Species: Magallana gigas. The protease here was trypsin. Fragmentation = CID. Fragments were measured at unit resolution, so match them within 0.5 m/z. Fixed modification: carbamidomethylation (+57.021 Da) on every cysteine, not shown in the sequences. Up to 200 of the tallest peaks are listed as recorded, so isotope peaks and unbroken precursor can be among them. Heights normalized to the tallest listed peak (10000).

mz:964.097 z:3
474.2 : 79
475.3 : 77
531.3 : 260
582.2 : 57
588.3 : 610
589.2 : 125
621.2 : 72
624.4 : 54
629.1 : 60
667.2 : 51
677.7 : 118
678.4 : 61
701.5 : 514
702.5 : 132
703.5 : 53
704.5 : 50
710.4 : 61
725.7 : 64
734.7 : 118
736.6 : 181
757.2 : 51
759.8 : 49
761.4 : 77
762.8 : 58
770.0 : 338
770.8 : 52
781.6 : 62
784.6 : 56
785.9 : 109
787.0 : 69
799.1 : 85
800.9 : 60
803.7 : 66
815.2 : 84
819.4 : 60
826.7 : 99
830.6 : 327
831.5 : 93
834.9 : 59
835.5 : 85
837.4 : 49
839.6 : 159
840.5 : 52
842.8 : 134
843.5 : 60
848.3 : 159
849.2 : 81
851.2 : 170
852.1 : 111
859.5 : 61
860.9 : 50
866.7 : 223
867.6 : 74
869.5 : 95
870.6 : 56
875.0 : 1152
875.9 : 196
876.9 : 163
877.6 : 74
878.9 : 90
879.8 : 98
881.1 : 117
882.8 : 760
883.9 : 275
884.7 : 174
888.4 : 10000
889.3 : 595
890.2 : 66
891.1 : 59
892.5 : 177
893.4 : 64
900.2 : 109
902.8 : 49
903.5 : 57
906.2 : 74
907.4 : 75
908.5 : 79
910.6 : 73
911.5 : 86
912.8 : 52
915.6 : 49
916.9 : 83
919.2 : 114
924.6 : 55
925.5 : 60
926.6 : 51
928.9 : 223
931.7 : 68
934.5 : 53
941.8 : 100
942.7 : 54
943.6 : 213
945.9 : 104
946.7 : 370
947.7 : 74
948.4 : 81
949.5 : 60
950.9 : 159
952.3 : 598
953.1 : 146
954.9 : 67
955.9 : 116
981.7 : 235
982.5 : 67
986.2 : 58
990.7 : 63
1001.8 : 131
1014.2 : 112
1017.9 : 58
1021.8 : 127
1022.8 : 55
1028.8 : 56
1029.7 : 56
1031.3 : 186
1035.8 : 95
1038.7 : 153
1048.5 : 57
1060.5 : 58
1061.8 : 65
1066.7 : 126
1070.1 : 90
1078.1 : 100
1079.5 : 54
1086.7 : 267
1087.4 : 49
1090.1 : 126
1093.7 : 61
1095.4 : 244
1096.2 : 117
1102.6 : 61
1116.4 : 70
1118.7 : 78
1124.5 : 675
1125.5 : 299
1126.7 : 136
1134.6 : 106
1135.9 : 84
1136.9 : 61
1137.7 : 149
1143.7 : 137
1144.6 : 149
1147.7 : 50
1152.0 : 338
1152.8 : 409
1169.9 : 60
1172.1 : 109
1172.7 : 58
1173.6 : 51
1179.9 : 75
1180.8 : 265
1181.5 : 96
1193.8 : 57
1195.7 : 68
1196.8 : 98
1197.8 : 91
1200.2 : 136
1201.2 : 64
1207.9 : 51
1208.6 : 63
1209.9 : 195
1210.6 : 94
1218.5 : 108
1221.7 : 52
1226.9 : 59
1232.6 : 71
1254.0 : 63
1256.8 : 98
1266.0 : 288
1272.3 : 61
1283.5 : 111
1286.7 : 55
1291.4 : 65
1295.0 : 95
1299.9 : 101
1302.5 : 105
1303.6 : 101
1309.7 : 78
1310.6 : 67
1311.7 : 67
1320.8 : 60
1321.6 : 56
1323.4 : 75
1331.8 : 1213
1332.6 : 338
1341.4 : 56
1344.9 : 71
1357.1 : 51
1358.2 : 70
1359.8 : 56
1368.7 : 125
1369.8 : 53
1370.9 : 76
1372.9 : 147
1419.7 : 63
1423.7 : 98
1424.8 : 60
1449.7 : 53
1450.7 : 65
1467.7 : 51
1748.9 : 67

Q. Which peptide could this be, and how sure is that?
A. EVPM(ox)DDNFREAFNNAYMELGGLGER
Chance of being right: 0.99

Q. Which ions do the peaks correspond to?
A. 888.4 is y23^3; 1331.8 is y23^2; 875.0 is b15-H2O^2; 1124.5 is y10; 701.5 is y7; 830.6 is y8; 1125.5 is y10 13C; 1180.8 is b20^2; 531.3 is y5; 1095.4 is b18^2; 943.6 is y9-H2O; 702.5 is y7 13C; 831.5 is y8 13C

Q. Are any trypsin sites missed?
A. 1 found, after R9.